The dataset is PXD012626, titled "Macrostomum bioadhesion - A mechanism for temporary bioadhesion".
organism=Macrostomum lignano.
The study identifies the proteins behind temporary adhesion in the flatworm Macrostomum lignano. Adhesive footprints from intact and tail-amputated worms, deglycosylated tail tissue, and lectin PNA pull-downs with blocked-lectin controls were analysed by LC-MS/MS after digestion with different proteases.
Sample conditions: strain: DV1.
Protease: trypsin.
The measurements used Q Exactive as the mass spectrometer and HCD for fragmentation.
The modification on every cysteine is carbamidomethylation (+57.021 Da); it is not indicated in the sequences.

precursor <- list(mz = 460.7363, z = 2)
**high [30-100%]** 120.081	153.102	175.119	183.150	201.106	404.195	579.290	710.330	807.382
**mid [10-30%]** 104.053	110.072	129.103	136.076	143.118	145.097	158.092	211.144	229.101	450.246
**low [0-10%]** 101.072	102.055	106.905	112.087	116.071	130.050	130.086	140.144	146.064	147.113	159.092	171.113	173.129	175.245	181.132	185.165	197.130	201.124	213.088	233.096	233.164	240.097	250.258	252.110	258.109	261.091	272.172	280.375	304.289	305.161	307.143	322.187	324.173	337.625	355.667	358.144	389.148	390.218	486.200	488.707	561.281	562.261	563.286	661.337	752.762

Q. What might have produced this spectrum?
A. LPMEQFR
P(correct): 99%

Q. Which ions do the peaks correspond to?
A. 101.072 immonium Q, 102.055 immonium E, 104.053 immonium M, 112.087 immonium R-NH3, 120.081 immonium F, 158.092 y1-NH3, 175.119 y1, 183.150 a2, 201.106 internal-PM-CO, 211.144 b2, 229.101 internal-PM, 233.096 internal-ME-CO, 240.097 internal-EQ-H2O, 258.109 internal-EQ, 261.091 internal-ME, 305.161 y2-NH3, 322.187 y2, 324.173 b3-H2O, 355.667 y5++, 358.144 internal-PME, 389.148 internal-MEQ, 404.195 y6++, 450.246 y3, 486.200 internal-PMEQ, 561.281 y4-H2O, 562.261 y4-NH3, 579.290 y4, 710.330 y5, 807.382 y6

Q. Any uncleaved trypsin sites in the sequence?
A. No missed cleavages.

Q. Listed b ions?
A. b2.